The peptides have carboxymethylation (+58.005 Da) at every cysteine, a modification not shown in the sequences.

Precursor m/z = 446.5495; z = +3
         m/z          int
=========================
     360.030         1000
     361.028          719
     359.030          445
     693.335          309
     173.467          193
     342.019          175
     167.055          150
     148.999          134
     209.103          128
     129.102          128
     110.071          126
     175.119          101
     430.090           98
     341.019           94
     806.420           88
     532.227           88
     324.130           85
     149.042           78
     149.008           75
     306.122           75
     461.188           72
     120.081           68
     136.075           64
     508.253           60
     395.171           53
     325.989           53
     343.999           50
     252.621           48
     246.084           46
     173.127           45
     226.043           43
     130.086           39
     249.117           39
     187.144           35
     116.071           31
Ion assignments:
175.119 → y1 +R
508.253 → y4 +GFE
693.335 → y6 +GQ
806.420 → y7 +I
209.103 → b2 +AH
395.171 → b4 +AD
532.227 → b5 +H
324.130 → int(HAD)
461.188 → int(HADH)
110.071 → imm H
120.081 → imm F
First choice: AHADHIGQGFER (near certain, 99%)
Mods: none | Molecular formula: C57H84N20O18 | Matched intensity: 23% | Backbone bonds with an ion: 6 of 11 | Taxon: Homo sapiens

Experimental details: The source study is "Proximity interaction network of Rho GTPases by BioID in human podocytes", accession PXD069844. The sample was prepared from Homo sapiens. BioID proximity labelling in immortalized human podocytes with BirA-tagged RhoA, Rac1 and Cdc42 baits. Baits cover wild-type, nucleotide-free and constitutively active forms to map interactors of each nucleotide state. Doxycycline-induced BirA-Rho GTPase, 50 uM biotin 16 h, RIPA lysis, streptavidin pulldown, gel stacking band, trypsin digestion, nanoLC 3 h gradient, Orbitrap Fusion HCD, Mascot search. Sample details: material: immortalized podocytes, streptavidin pulldown. Peptides were generated by digestion with trypsin. The measurements were made on Orbitrap Fusion.